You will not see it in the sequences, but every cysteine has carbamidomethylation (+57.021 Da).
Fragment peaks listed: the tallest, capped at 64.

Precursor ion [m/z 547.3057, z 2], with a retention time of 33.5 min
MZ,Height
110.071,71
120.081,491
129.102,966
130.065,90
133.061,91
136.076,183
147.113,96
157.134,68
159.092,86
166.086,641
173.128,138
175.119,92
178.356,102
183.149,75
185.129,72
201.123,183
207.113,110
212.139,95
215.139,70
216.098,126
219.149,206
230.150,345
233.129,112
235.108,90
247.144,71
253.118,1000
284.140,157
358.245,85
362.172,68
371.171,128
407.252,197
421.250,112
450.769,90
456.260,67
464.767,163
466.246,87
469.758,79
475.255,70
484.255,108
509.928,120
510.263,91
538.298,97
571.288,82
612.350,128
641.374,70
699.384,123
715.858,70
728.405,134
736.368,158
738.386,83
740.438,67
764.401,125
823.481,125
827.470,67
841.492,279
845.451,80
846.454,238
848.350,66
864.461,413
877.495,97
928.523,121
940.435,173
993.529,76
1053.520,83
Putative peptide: TKKPWSLSF
Confidence in the match: high, 99%
Modifications: none | Molecular formula: C53H80N12O13 | Theoretical neutral mass: 1092.5968 Da | Share of listed intensity explained: 56% | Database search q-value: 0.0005 | Cleavage: one end was not made by the enzyme
Ion assignments: 120.081 [F immonium], 159.092 [W immonium], 166.086 [y1], 173.128 [SL-CO internal], 201.123 [SL internal], 212.139 [b2-H2O], 219.149 [b4-H2O²⁺], 230.150 [b2], 235.108 [y2-H2O], 253.118 [y2], 284.140 [PW internal], 358.245 [b3], 371.171 [PWS internal], 421.250 [b7²⁺], 464.767 [b8²⁺], 484.255 [PWSL internal], 538.298 [precursor-H2O²⁺], 571.288 [PWSLS internal], 641.374 [b5], 728.405 [b6], 736.368 [y6], 823.481 [b7-H2O], 841.492 [b7], 846.454 [y7-H2O], 864.461 [y7], 928.523 [b8]

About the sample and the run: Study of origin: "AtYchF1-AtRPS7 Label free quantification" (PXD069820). The sample was prepared from Arabidopsis thaliana. Sample details: material: whole seedlings; time: 11 days old. Proteolysis was carried out with trypsin. For these measurements the instrument was Orbitrap Fusion Lumos and fragmentation was done by HCD.